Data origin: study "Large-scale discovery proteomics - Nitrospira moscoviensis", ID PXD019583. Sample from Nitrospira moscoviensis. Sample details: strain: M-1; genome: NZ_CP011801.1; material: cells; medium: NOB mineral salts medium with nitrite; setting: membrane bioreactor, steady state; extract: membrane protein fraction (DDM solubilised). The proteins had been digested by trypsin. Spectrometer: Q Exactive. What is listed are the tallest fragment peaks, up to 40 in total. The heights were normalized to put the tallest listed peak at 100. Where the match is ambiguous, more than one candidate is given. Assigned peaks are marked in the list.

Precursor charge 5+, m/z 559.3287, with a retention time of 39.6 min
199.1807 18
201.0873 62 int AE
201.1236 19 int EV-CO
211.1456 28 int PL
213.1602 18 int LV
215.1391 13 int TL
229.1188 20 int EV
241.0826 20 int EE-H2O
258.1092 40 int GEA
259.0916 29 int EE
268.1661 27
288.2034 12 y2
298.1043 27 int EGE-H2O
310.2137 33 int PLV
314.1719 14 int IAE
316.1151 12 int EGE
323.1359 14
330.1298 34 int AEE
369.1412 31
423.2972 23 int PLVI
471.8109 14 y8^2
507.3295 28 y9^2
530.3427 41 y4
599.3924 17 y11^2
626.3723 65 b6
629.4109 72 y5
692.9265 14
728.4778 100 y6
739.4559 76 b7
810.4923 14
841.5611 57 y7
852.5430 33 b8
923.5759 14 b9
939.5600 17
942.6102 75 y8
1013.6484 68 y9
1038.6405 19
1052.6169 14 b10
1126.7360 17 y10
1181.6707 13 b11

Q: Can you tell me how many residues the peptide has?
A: It has 26 residues.

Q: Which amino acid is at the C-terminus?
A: R (arginine).

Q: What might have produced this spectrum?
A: MGKPLVIIAEEVEGEALATLVVNKLR
Confidence in the match: almost certain, 99%
Close rivals: nothing close

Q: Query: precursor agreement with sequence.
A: Since the calculated m/z is 559.3249, the error works out to +6.8 ppm.

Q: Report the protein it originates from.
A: Chaperonin GroEL (groEL, A0A0K2G9S5), residues 242 to 267.